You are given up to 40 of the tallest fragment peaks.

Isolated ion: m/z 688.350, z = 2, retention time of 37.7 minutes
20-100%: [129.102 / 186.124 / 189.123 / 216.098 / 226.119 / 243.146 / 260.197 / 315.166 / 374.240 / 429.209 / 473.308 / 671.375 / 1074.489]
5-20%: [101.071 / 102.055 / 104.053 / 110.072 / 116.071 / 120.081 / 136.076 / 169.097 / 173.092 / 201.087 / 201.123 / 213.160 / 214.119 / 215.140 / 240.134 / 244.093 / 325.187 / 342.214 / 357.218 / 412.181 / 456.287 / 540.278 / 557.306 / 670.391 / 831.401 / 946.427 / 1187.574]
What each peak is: 189.123 [y2 +VA], 186.124 [b2 +GK], 831.401 [b8], 946.427 [b9 +D], 1074.489 [b10 +Q], 1187.574 [b11 +I], 169.097 [b2-NH3], 101.071 [imm. Q], 102.055 [imm. E], 104.053 [imm. M]
What it could be:
1) GKMQGSLEDQIVA (confidence 90%)
Chemical formula: C57H98N16O21S
Calculated monoisotopic mass: 1374.6813 Da
Intensity explained: 18%
Precursor neutral mass: 1374.685 Da
Order not fixed by the main ion series: G1-K2, M3-E8, V12-A13

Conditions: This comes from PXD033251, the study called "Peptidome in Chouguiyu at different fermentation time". Species sampled: Siniperca chuatsi. Sample conditions: material: fermented fish (Chouguiyu); treatment: spontaneous fermentation; time: 8 days fermentation; extract: peptide extract (0.01 M HCl, ethanol deproteinised). Enzyme: none (no digestion step). Precursors were fragmented using HCD; instrument: Q Exactive HF.